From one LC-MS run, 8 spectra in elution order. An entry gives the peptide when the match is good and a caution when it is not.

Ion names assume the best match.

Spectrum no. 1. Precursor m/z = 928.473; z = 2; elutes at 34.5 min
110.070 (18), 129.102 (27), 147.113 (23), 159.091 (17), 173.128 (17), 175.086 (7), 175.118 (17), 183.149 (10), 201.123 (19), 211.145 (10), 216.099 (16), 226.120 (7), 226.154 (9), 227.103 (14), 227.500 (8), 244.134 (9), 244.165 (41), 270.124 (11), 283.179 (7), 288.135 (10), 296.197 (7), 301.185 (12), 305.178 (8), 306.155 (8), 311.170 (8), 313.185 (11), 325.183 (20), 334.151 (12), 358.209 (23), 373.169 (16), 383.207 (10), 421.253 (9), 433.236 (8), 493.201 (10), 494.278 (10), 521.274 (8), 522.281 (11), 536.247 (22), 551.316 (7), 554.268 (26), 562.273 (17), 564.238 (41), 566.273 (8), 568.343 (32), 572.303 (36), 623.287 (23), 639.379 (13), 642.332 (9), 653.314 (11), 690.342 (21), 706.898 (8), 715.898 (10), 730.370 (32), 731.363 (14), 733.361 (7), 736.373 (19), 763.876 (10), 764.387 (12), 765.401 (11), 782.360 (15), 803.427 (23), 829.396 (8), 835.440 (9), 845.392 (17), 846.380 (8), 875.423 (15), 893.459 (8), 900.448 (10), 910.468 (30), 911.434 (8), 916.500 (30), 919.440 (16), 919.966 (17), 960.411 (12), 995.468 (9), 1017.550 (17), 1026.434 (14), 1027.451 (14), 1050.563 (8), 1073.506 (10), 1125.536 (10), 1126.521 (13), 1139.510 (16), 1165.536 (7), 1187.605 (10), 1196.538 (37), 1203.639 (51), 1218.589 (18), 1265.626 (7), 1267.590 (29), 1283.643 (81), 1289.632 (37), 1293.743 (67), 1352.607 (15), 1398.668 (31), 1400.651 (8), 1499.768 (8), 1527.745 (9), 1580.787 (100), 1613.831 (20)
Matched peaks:
110.07  imm H
175.12  y1
216.10  b3
311.17  b4-H2O
383.21  b8-NH3++
421.25  y3
572.30  b6
642.33  y11++
730.37  y6
763.88  y13++
765.40  b8-NH3
782.36  b15-H2O++
845.39  y7
919.44  precursor-NH3++
960.41  y8
1073.51  y9
1265.63  y11-H2O
1283.64  y11
1398.67  y12
Top candidate: AGSLKDPLLDDHGDFVR at M+1 - confident, 99%

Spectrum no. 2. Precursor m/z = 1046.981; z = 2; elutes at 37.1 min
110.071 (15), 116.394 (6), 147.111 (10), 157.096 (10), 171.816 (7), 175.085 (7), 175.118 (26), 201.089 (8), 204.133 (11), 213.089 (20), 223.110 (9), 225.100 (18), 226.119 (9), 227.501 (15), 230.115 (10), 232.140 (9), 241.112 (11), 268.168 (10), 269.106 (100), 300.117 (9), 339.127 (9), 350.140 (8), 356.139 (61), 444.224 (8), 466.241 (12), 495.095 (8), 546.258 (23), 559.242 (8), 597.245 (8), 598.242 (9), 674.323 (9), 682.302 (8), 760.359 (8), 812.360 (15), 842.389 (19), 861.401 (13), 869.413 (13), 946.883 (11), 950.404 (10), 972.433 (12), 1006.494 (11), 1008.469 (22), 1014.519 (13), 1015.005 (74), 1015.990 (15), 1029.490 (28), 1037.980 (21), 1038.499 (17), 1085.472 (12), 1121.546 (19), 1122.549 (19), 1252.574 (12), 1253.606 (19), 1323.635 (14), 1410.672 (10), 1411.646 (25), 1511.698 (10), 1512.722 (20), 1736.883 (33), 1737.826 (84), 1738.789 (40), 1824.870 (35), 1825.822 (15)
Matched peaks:
110.07  imm H
175.12  y1
225.10  internal-HS
232.14  y2
241.11  a2
269.11  b2
356.14  b3
546.26  y5
760.36  y7
812.36  y15-NH3++
861.40  y8
869.41  y16++
972.43  y18-H2O++
1008.47  y9
1037.98  precursor-H2O++
1085.47  b10
1121.55  y10
1122.55  y10 iso1
1252.57  y11
1323.64  y12
1410.67  y13
1511.70  y14
1737.83  y16
1824.87  y17
Top candidate: MHSPQ(deam)TSAMLFTVDNEAGR - probable, 85%; or MHSPQTSAMLFTVDNEAGR at M+1 - unlikely, 10%

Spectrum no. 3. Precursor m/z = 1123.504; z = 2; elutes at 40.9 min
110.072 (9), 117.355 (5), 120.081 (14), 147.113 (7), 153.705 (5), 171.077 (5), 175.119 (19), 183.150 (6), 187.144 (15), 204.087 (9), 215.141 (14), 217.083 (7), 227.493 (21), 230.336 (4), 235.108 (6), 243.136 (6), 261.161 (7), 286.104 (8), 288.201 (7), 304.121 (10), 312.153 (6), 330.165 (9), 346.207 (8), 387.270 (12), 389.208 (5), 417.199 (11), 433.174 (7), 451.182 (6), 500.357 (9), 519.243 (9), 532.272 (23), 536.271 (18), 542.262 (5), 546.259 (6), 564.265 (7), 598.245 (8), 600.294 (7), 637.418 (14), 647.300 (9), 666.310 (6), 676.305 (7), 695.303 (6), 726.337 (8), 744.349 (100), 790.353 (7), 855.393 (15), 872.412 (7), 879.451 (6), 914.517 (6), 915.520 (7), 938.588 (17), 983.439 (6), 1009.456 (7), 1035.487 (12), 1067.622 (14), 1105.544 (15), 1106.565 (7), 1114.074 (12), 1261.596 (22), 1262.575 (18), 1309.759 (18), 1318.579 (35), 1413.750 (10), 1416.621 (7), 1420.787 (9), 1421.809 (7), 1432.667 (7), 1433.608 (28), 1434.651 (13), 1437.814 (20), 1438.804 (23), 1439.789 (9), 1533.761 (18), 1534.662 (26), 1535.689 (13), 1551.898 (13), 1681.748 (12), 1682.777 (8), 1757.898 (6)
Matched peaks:
120.08  imm F
147.11  y1
235.11  b2
312.15  internal-SEL-H2O
330.17  internal-SEL
346.21  y3
417.20  internal-SSEL
433.17  b4-H2O
451.18  b4
532.27  y5
536.27  a5
546.26  b5-H2O
564.27  b5
598.25  internal-PDGEAQ
647.30  y6
726.34  y7-H2O
744.35  y7
855.39  y8-NH3
872.41  y8
1035.49  y9
1318.58  y12
1433.61  y13
1534.66  y14
1681.75  y15
Top candidate: FSSELFTN(deam)GPEYQPDGEAQK at M+1 - probable, 90%

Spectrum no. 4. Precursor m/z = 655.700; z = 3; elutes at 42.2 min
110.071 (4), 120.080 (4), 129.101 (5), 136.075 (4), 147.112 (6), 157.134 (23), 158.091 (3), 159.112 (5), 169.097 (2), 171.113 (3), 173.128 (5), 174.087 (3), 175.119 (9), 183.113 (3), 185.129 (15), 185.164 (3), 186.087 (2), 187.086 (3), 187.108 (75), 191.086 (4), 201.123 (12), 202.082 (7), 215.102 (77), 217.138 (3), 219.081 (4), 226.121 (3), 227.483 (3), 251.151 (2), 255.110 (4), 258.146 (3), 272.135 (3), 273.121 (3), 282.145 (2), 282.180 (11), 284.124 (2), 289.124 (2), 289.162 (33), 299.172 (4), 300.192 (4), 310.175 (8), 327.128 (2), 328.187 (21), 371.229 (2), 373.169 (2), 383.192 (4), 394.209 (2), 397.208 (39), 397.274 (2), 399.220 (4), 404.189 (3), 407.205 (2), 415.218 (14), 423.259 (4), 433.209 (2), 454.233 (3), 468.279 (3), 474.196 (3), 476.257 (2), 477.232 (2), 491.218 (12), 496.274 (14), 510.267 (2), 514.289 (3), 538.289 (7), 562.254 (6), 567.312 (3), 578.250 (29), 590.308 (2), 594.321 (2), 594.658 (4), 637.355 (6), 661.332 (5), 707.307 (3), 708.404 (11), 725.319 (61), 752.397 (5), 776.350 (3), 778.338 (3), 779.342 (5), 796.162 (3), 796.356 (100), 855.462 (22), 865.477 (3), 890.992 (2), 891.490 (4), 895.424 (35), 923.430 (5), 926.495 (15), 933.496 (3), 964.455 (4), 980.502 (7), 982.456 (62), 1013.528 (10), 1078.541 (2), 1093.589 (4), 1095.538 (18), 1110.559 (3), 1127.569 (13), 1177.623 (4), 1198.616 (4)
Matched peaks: -
Top candidate: no peptide assigned

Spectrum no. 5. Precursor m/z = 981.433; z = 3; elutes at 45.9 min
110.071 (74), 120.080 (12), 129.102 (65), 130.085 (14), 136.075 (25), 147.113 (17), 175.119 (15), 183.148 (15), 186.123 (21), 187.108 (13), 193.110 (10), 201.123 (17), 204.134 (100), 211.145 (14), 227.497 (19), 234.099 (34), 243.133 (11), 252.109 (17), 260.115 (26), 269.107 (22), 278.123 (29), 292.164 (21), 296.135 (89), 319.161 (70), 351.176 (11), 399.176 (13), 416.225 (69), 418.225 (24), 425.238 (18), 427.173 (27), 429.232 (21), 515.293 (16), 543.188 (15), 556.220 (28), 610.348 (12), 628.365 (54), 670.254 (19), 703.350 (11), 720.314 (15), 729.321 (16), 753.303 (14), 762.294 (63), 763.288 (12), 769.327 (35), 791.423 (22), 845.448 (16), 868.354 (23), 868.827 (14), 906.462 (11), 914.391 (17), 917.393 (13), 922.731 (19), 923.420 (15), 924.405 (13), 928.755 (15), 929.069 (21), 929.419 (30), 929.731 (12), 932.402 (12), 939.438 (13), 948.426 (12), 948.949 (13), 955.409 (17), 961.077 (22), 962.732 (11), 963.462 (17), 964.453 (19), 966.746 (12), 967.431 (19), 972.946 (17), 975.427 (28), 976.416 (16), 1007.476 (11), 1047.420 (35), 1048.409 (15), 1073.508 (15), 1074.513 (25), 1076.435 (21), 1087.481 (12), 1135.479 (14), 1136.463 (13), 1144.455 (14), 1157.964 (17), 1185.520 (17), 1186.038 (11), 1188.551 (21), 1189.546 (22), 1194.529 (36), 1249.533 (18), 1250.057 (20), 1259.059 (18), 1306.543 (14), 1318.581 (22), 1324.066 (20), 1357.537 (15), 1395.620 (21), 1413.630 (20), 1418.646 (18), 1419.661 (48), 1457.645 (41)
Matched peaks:
110.07  imm H
120.08  imm F
129.10  y1-H2O
130.09  y1-NH3
136.08  imm Y
147.11  y1
183.15  internal-PL-CO
186.12  y2-H2O
187.11  y2-NH3
201.12  internal-VT
204.13  y2
211.15  internal-PL
269.11  internal-HM
278.12  b3-H2O
292.16  internal-YK
296.14  b3
319.16  y3
418.23  y4
425.24  internal-PLVD
427.17  b4
556.22  b5
610.35  y6-H2O
628.37  y6
670.25  b6
720.31  y13-H2O++
729.32  y13++
769.33  b7
791.42  y7
868.35  b14++
914.39  b8-H2O
932.40  b8
939.44  y16-H2O++
948.43  y16++
975.43  precursor-H2O+++
1047.42  b9
1076.44  b18++
1087.48  y18++
1157.96  b19++
1185.52  y20-NH3++
1249.53  y21-H2O++
1250.06  y21-NH3++
1324.07  y22++
1357.54  b11
1457.65  y13
Top candidate: GTHMENVYDFYKPDVTSEYPLVDGK + a calcium ion in place of two protons (+37.947 Da) (site open) - probable, 90%

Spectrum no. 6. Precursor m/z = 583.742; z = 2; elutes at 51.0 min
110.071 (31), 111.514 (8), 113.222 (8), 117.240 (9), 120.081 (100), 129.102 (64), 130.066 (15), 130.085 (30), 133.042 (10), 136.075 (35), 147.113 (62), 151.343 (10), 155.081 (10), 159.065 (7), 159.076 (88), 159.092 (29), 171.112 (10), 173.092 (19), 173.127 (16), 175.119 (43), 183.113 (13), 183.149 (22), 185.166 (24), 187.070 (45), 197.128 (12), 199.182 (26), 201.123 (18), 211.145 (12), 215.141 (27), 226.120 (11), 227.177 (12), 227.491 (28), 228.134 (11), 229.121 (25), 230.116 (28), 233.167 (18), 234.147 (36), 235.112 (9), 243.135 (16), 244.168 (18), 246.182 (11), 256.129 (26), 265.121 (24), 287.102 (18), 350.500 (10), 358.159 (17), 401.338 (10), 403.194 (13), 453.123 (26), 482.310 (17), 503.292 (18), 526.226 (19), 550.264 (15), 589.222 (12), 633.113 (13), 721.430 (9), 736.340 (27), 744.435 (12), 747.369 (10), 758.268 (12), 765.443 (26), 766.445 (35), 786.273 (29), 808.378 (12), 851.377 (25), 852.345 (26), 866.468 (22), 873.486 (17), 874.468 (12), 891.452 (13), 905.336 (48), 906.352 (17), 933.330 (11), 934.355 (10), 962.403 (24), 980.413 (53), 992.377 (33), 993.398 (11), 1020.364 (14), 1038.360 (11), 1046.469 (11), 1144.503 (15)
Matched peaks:
120.08  imm F
129.10  y1-H2O
130.09  y1-NH3
147.11  y1
159.08  a2
159.09  imm W
187.07  b2
234.15  y2
256.13  y4-NH3++
453.12  b4
526.23  y8++
786.27  b6
851.38  y6
933.33  b7
962.40  y7-H2O
980.41  y7
992.38  a8
1020.36  b8
Top candidate: DAEDWFFSK with a sodium ion in place of a proton (+21.982 Da) (unlocalised) - probable, 90%

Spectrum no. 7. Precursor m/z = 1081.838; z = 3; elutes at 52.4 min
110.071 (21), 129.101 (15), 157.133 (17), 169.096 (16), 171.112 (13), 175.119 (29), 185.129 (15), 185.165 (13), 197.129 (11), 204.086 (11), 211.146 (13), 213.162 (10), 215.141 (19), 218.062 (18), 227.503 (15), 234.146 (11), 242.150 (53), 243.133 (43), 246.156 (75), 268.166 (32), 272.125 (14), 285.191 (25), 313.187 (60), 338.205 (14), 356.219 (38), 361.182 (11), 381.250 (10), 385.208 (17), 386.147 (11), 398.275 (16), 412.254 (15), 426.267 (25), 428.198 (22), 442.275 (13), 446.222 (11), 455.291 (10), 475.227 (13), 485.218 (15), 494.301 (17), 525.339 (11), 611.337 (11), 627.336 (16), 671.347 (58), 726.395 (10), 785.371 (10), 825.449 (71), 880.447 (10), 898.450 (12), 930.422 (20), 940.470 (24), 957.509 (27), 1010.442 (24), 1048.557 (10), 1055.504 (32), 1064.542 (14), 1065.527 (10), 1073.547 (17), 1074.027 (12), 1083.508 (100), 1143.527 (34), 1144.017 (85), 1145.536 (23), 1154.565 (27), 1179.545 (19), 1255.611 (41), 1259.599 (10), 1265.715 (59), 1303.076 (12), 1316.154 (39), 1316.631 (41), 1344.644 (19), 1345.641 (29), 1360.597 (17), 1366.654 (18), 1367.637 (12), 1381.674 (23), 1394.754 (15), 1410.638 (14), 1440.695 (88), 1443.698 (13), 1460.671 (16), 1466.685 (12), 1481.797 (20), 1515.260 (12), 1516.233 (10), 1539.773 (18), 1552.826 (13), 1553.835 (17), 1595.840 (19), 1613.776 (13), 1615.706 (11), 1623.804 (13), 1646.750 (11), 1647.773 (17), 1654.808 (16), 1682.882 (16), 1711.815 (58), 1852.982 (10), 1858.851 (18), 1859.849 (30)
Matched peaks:
157.13  a2
175.12  y1
185.13  b2
242.15  b3
246.16  y2
268.17  internal-PGL
285.19  a4
313.19  b4
361.18  y3
386.15  internal-C(cam)APG
398.28  a5
412.25  internal-SKPV
426.27  b5
428.20  internal-PGLC(cam)
475.23  y4
525.34  b6
671.35  y6
940.47  b10-H2O
957.51  y9
1055.50  b11
1143.53  y20++
1345.64  y12
1367.64  b14-H2O
1460.67  y13
1646.75  y14
1858.85  y16
1859.85  y16 iso1
Top candidate: ALGALVDSC(cam)APGLC(cam)PDWDSWDASKPVNN(deam)AR - confident, 98%

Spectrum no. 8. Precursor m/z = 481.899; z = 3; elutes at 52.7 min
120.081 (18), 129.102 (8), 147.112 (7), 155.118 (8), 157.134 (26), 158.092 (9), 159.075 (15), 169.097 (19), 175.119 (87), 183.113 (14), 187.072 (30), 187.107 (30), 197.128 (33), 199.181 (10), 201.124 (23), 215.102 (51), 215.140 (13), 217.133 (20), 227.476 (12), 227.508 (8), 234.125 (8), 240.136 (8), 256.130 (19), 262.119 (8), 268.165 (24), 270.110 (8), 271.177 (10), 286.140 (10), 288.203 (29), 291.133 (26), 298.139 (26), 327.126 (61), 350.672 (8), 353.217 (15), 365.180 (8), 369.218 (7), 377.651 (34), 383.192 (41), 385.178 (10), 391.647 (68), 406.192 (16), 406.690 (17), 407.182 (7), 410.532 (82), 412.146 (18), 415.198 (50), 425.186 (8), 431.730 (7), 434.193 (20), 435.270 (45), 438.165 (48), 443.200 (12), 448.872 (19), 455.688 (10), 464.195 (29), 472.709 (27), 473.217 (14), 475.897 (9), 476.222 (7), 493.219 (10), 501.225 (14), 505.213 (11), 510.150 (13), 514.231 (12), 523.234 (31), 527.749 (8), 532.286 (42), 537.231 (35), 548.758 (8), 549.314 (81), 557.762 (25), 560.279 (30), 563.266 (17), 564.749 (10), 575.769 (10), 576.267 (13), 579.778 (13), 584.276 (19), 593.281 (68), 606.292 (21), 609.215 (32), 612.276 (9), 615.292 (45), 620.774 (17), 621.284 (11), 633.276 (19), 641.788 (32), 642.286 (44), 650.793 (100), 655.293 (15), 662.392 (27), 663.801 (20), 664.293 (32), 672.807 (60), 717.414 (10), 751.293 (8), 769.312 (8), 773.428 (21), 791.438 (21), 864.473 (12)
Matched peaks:
120.08  imm F
158.09  y1-NH3
175.12  y1
187.11  a2
215.10  b2
271.18  y2-NH3
286.14  b3
288.20  y2
410.53  y10+++
435.27  y3
448.87  y11+++
464.20  y7-NH3++
472.71  y7++
475.90  precursor-H2O+++
476.22  precursor-NH3+++
510.15  internal-D(ca)EIN
514.23  y8-H2O++
523.23  y8++
532.29  y4-NH3
549.31  y4
579.78  y9++
606.29  y10-H2O++
615.29  y10++
662.39  y5
663.80  y11-H2O++
664.29  y11-NH3++
672.81  y11++
773.43  y6-H2O
791.44  y6
Top candidate: VDALTDEINFLR plus a calcium ion in place of two protons (+37.947 Da), site not determined - probable, 90%

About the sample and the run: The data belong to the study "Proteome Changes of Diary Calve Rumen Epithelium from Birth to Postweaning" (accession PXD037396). The sample originates from Bos taurus. Conditions of this sample: strain: Holstein; material: rumen epithelium. Digest: trypsin. Tandem mass spectra were obtained on Q Exactive HF by means of HCD fragmentation.